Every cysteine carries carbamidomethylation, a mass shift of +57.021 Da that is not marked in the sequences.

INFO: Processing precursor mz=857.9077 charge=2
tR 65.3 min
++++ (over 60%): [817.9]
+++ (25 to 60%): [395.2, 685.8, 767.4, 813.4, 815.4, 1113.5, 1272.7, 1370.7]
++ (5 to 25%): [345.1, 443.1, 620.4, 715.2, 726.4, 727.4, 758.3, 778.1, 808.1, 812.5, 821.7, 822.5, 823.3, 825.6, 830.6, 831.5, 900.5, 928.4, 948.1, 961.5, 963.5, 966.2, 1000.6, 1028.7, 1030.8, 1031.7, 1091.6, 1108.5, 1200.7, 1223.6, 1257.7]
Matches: {"EQGQPFQGQLSGLYY": "very high, 99%"}
Modified residues: none | Elemental formula: C78H111N19O25 | Calculated mass: 1713.7999 Da | Explained intensity: 29% | Cleavages seen: 6 of 14 | Order not fixed by the main ion series: E1-Q4, P5-Q7, G8-Q9, S11-G12
Peaks accounted for:
  345.1 y2
  443.1 b4
  715.2 y6
  815.4 b7
  900.5 y8
  1000.6 b9
  1113.5 b10
  1257.7 b12
  1272.7 y11
  1370.7 b13

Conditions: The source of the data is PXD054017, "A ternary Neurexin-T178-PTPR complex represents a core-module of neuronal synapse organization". Organisms in this study: Mus musculus and Rattus norvegicus. Experimental condition: material: brain membrane fraction; treatment: affinity purification with anti-NRX1-3; method: Orbitrap Elite, CID top10. Enzymatic digestion was performed using trypsin. Peptides were fragmented with CID. Fragment masses are of low resolution, good to about 0.5 m/z.